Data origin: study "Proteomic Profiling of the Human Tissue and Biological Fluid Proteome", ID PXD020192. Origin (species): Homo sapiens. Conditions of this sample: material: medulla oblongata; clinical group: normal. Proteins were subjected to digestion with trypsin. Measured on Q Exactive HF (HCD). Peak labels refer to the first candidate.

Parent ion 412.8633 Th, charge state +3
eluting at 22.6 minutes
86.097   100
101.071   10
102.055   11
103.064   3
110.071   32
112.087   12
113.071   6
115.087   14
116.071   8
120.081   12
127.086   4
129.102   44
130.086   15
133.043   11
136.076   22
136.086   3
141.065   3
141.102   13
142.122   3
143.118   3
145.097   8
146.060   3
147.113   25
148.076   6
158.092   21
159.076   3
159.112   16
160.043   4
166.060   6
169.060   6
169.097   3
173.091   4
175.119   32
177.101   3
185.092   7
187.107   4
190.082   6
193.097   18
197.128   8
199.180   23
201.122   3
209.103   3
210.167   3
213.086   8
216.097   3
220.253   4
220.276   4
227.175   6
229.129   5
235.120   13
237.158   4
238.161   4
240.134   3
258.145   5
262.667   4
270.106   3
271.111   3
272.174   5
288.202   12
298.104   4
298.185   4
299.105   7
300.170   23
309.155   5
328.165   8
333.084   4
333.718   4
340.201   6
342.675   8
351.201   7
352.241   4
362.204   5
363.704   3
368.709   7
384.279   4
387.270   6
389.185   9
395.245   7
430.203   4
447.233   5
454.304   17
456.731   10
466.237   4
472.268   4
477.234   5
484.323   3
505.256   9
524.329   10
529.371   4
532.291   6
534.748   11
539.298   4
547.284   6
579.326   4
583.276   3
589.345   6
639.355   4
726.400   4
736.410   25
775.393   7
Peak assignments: {"175.119": "y1+", "288.202": "y2+", "387.270": "y3+", "524.329": "y4+", "262.667": "y4++", "639.355": "y5+", "736.410": "y6+", "368.709": "y6++", "477.234": "y8++", "534.748": "y9++", "583.276": "y10++", "389.185": "y10+++", "169.097": "b2+", "158.092": "y1-NH3+", "141.102": "a2+", "270.106": "internal PDG", "333.084": "internal DGC[Carbamidomethyl]", "86.097": "immonium L/I", "110.071": "immonium H", "112.087": "immonium R-NH3", "133.043": "immonium C(cam)"}
Potential peptides: {"APDGC[Carbamidomethyl]PDHVLR": 0.99}
PTMs: carbamidomethylation on C5
Elemental formula: C51H81N17O17S
Error: -2.9 ppm
Intensity explained: 36%
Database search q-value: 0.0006
From protein: Neurochondrin (NCDN, Q9UBB6)
Position in protein: 94-104
Taxon: Homo sapiens
Precursor neutral mass: 1235.568 Da
Cleavage: one end was not made by the enzyme